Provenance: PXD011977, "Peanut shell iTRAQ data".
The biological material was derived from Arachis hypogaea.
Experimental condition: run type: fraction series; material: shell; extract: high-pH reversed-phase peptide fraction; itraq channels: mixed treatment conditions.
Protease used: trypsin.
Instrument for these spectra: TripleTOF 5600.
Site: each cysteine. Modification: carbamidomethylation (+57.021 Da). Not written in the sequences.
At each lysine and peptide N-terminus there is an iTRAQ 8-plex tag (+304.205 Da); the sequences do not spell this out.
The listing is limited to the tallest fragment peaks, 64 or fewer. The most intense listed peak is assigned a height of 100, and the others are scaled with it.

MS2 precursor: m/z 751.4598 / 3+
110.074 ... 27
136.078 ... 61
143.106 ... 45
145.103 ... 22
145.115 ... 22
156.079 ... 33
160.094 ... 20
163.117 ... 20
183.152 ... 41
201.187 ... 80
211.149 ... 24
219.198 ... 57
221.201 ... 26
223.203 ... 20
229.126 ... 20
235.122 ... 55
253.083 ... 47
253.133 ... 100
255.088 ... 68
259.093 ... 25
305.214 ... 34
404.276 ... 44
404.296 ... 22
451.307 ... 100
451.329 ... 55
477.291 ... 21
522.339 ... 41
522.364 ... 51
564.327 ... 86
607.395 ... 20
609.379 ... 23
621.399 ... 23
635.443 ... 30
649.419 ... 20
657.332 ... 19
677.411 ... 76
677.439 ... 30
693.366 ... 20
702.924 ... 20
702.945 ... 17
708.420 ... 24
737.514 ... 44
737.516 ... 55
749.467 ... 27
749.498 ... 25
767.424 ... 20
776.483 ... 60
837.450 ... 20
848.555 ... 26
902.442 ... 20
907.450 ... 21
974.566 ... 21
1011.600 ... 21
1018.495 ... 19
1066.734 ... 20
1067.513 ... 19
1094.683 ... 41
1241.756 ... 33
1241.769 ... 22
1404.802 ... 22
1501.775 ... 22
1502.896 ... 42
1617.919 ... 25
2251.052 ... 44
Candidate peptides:
* KPLFFYVNLAK (confidence 0.90)
Mods: only the fixed ones; Theoretical neutral mass: 2251.3861 Da; Matched intensity: 15%; Residues the ladder does not order: P2-F5, V7-N8, A10-K11
Fragment matches: 136.08: imm Y, 522.36: y(2), 737.51: b(1), 305.21: cleaved tag, 635.44: y(3), 848.56: y(5), 621.40: b(5) 2+, 1241.77: b(5), 1011.60: y(6), 702.92: b(6) 2+